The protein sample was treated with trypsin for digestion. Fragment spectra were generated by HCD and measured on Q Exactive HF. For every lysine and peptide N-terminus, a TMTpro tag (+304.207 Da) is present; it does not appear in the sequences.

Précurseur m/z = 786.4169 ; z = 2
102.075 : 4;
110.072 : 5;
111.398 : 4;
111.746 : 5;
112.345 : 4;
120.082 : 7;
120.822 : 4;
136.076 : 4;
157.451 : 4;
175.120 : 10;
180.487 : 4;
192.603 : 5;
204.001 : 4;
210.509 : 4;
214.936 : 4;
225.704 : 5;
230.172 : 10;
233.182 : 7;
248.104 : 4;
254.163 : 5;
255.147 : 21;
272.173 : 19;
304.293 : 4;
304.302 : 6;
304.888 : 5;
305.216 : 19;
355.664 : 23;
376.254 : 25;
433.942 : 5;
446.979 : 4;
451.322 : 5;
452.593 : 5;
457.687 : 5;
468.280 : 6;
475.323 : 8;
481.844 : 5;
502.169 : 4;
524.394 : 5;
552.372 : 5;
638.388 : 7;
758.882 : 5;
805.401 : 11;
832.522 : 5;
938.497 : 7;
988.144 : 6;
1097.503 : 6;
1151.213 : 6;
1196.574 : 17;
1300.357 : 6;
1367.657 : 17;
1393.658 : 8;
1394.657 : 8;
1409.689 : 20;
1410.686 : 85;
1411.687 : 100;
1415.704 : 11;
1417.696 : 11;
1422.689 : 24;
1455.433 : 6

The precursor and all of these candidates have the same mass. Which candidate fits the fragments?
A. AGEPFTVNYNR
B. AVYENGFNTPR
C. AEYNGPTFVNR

Option: B; peptide: AVYENGFNTPR.

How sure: 99%
Ions assigned: 120.08 is F immonium, 136.08 is Y immonium, 175.12 is y(1), 254.16 is y(2)-18, 255.15 is y(2)-17, 272.17 is y(2), 305.22 is whole tag, 376.25 is b(1), 475.32 is b(2), 638.39 is b(3), 805.40 is y(7), 938.50 is b(6), 1097.50 is y(9), 1196.57 is y(10)